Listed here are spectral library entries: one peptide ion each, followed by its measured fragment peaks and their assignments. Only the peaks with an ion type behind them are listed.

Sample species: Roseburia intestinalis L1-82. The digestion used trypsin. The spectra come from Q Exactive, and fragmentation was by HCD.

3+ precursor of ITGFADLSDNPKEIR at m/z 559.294
120.08 (999) <imm F>
157.11 (71) <y1-H2O>
159.08 (143) <TG internal>
175.12 (386) <y1>
177.10 (531) <GF-CO internal>
187.14 (799) <a2>
191.12 (81) <FA-CO internal>
197.13 (117) <b2-H2O>
201.12 (172) <LS internal>
205.10 (418) <GF internal>
215.14 (377) <b2>
219.11 (77) <FA internal>
226.15 (79) <PK internal>
229.12 (64) <DL internal>
254.15 (153) <b3-H2O>
270.19 (56) <y2-H2O>
276.13 (140) <GFA internal>
288.20 (582) <y2>
300.15 (58) <ADL internal>
306.14 (220) <TGF internal>
334.14 (147) <FAD internal>
378.72 (61) <y6++>
391.16 (175) <GFAD internal>
417.25 (119) <y3>
479.75 (223) <y8++>
536.29 (249) <y9++>
545.34 (65) <y4>
593.81 (215) <y10++>
629.32 (368) <y11++>
642.39 (440) <y5>
702.86 (71) <y12++>
703.36 (78) <y12++ isotope>
731.37 (194) <y13++>
731.87 (226) <y13++ isotope>
739.41 (67) <y6-NH3>
756.44 (424) <y6>
781.89 (98) <y14++>
871.46 (282) <y7>
941.47 (91) <y8-NH3>
958.49 (742) <y8>
1071.58 (274) <y9>
1186.61 (292) <y10>
1257.64 (201) <y11>
Match probability: 0.99

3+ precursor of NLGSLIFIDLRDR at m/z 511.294
112.09 (47) <imm R-NH3>
120.08 (210) <imm F>
173.13 (42) <SL-CO internal>
175.12 (336) <y1>
183.11 (292) <SL-H2O internal>
199.18 (103) <LI-CO internal>
200.14 (999) <a2>
201.12 (46) <SL internal>
211.11 (67) <b2-NH3>
227.18 (38) <LI internal>
228.13 (191) <b2>
233.16 (68) <IF-CO internal>
240.13 (240) <LGS-H2O internal>
258.14 (140) <LGS internal>
261.16 (43) <IF internal>
268.13 (49) <b3-NH3>
280.17 (468) <y4++>
290.15 (45) <y2>
371.23 (58) <LGSL internal>
385.22 (41) <y6-H2O++>
394.22 (26) <y6++>
467.76 (192) <y7++>
524.30 (190) <y8++>
541.32 (43) <y4-H2O>
542.30 (41) <y4-NH3>
559.33 (92) <y4>
580.84 (66) <y9++>
624.36 (106) <y10++>
643.86 (45) <y11-H2O++>
652.87 (696) <y11++>
657.33 (64) <y5-NH3>
674.36 (38) <y5>
709.41 (32) <y12++>
770.42 (59) <y6-NH3>
787.44 (30) <y6>
916.50 (28) <y7-H2O>
917.48 (127) <y7-NH3>
934.51 (50) <y7>
1030.56 (27) <y8-NH3>
Match probability: 0.99

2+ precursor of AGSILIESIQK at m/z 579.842
84.04 (42) <imm E-H2O>
84.08 (101) <imm K-NH3>
86.10 (999) <imm L/I>
101.07 (82) <a2>
129.07 (70) <b2>
129.10 (207) <y1-H2O>
130.09 (54) <y1-NH3>
147.11 (95) <y1>
173.13 (186) <SI-CO internal>
198.09 (94) <b3-H2O>
199.18 (64) <IL-CO internal>
201.12 (113) <SI internal>
214.15 (54) <IQ-CO internal>
216.10 (148) <b3>
227.18 (65) <IL internal>
242.15 (74) <IQ internal>
257.16 (50) <y2-H2O>
258.14 (127) <y2-NH3>
275.17 (106) <y2>
301.19 (94) <a4>
311.17 (134) <b4-H2O>
312.15 (47) <IES-H2O internal>
329.18 (87) <b4>
330.17 (31) <IES internal>
388.26 (36) <y3>
414.27 (39) <a5>
424.25 (45) <b5-H2O>
442.27 (33) <b5>
443.25 (26) <LIES internal>
475.29 (106) <y4>
586.32 (31) <y5-H2O>
604.33 (190) <y5>
717.41 (260) <y6>
830.50 (262) <y7>
Match probability: 0.99

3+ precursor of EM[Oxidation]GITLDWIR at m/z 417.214
88.04 (533) <imm D>
102.06 (132) <a1>
112.09 (117) <imm R-NH3>
158.09 (183) <y1-NH3>
159.09 (333) <imm W>
175.12 (999) <y1>
213.09 (167) <b2-CH4SO>
254.15 (366) <GIT-H2O internal>
259.07 (793) <b2-H2O>
271.18 (605) <y2-NH3>
272.16 (229) <GIT internal>
277.09 (305) <b2>
288.20 (715) <y2>
316.10 (919) <b3-H2O>
334.11 (226) <b3>
419.20 (201) <a4>
447.19 (137) <b4>
474.28 (542) <y3>
530.23 (362) <b5-H2O>
589.31 (662) <y4>
Match probability: 0.99

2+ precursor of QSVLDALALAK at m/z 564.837
84.04 (142) <imm Q-NH3>
84.08 (154) <imm K-NH3>
86.10 (999) <imm L/I>
101.07 (141) <a1>
129.10 (176) <y1-H2O>
130.09 (109) <y1-NH3>
147.11 (192) <y1>
157.13 (42) <AL-CO internal>
185.13 (65) <AL internal>
188.10 (83) <a2>
198.09 (165) <b2-H2O>
199.07 (54) <b2-NH3>
200.14 (37) <y2-H2O>
201.12 (40) <y2-NH3>
216.10 (101) <b2>
218.15 (218) <y2>
229.12 (44) <LD internal>
256.17 (57) <ALA internal>
297.16 (115) <b3-H2O>
298.14 (50) <b3-NH3>
300.15 (111) <LDA internal>
315.17 (65) <b3>
328.19 (28) <VLD internal>
331.23 (118) <y3>
369.25 (26) <ALAL internal>
371.19 (132) <DALA internal>
402.27 (110) <y4>
410.24 (24) <b4-H2O>
515.35 (48) <y5>
525.27 (65) <b5-H2O>
526.25 (21) <b5-NH3>
555.83 (167) <precursor-H2O++>
586.39 (151) <y6>
596.30 (71) <b6-H2O>
701.42 (252) <y7>
709.39 (70) <b7-H2O>
780.42 (120) <b8-H2O>
814.50 (164) <y8>
893.51 (31) <b9-H2O>
913.57 (57) <y9>
1000.60 (30) <y10>
Match probability: 0.99